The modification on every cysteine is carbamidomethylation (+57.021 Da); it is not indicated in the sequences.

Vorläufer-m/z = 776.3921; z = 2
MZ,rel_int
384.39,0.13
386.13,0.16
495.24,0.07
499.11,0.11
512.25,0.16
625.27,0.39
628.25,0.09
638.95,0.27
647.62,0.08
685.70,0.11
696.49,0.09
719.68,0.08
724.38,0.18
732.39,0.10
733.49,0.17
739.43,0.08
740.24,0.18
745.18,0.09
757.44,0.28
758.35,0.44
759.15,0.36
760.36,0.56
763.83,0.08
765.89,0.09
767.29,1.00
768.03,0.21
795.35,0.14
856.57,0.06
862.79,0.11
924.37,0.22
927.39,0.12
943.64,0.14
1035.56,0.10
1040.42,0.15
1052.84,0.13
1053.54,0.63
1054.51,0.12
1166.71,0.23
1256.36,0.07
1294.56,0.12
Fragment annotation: {"y4": 384.39, "b3": 386.13, "y5-NH3": 495.24, "b4": 499.11, "y5": 512.25, "y6": 625.27, "b5": 628.25, "y12-H2O^2": 638.95, "y12^2": 647.62, "y13^2": 696.49, "y7": 724.38, "b6-H2O": 739.43, "b6-NH3": 740.24, "b6": 757.44, "precursor-H2O^2": 767.29, "y8": 795.35, "y9": 924.37, "b8": 927.39, "y10-H2O": 1035.56, "b9": 1040.42, "y10": 1053.54, "y10 isotope": 1054.51, "y11": 1166.71, "y12 or b12-H2O": 1294.56}
Assignment: CPQIEEAVIQSGSK[Label:13C(6)]
Estimated confidence: 99%
Formula: C58[13C]6H108N18O24S
Mass error: -0.6 ppm
Bonds covered: 10 of 13
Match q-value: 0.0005
Measured neutral mass: 1550.770 Da
Order not shown by the fragments: S11-K14

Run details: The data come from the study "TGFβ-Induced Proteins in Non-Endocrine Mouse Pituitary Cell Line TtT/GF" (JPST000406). Organism(s): Mus musculus. The sample: strain: TtT/GF; material: cultured cells; silac mix: vehicle (light) and TGFβ (heavy); fraction: fraction 4. Proteins were subjected to digestion with trypsin. Data acquired on LTQ Orbitrap. Fragment masses are of low resolution, good to about 0.5 m/z.